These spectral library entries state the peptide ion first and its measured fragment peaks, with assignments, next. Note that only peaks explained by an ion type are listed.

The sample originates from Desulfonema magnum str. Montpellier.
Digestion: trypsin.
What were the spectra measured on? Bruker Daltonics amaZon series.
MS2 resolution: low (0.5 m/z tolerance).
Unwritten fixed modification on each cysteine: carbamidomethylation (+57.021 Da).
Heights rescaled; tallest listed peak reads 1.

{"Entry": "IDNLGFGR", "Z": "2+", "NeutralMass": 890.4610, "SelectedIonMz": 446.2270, "moz": [228.93, 232.04, 332.21, 343.24, 379.24, 436.27, 456.18, 549.43, 660.32, 663.44], "rel": [0.188, 0.122, 0.044, 0.141, 0.107, 1.000, 0.149, 0.058, 0.035, 0.162], "ion": ["b2", "y2", "y6^2+", "b3", "y3", "y4", "b4", "y5", "b6", "y6"]}
Posterior probability: 0.99